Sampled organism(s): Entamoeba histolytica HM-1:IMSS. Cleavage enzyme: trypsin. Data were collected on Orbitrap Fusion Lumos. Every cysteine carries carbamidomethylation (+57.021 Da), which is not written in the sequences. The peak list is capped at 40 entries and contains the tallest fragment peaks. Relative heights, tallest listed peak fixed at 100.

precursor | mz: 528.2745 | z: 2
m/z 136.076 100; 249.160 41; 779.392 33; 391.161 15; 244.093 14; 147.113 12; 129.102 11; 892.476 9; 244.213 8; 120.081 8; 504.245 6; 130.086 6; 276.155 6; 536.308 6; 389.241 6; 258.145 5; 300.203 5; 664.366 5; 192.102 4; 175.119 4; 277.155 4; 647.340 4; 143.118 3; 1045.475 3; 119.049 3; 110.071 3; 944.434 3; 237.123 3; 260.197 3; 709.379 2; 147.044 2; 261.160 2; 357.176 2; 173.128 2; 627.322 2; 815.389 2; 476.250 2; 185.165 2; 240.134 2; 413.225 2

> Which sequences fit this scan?
YIDQFIEK [high, 99%]

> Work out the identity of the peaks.
120.081  immonium F
129.102  y1-H2O+
130.086  y1-NH3+
136.076  immonium Y
147.113  y1+
244.093  int(DQ)
249.160  a2+
258.145  y2-H2O+
261.160  int(FI)
276.155  y2+
277.155  b2+
357.176  int(IDQ)
389.241  y3+
391.161  int(DQF)
504.245  int(IDQF)
536.308  y4+
647.340  y5-NH3+
664.366  y5+
779.392  y6+
892.476  y7+

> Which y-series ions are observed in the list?
y1, y2, y3, y4, y5, y6 and y7.

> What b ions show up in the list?
b2.